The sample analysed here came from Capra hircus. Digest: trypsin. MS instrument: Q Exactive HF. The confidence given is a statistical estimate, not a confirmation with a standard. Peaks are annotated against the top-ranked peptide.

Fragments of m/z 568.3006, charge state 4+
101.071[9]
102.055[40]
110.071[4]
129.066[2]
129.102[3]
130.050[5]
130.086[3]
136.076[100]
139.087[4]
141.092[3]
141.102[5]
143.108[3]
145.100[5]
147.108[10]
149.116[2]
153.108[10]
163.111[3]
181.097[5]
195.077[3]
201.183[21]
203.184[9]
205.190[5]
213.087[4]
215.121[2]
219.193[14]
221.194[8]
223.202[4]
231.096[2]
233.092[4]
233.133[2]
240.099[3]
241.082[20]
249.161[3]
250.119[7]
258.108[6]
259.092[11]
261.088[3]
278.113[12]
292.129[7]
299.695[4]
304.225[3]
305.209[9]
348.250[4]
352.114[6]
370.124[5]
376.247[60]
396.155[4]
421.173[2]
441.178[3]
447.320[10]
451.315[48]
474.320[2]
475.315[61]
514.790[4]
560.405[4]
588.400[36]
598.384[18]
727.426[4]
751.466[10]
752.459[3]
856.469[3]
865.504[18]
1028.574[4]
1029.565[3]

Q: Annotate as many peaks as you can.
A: 451.315 y1+ +K[+304.2054], 598.384 y2+ +F, 299.695 y2++, 727.426 y3+ +E, 856.469 y4+ +E, 376.247 b1+ +[+304.2054]-A, 475.315 b2+ +V, 588.400 b3+ +L, 751.466 b4+ +Y, 865.504 b5+ +N, 1028.574 b6+ +Y, 348.250 a1+, 447.320 a2+, 560.405 a3+, 231.096 int. EE-CO, 240.099 int. QE-H2O, 241.082 int. EE-H2O, 250.119 int. YN-CO, 258.108 int. QE, 259.092 int. EE, 278.113 int. YN, 292.129 int. YQ, 421.173 int. YQE, 441.178 int. YNY, 101.071 Q immonium, 102.055 E immonium, 136.076 Y immonium, 305.209 intact tag

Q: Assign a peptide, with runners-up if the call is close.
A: [+304.2054]-AVLYNYQEEEEFK[+304.2054]
Conf.: 0.99

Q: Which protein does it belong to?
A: Complement C3 (A0A8C2NUV4), residues 785 to 797 (other genes whose proteins hold it: 9).

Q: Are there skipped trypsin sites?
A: No missed cleavages.

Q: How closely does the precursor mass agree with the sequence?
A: Compared with the calculated m/z (568.3005), the error amounts to +0.2 ppm.

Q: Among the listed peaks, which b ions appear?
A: b1, b2, b3, b4, b5 and b6.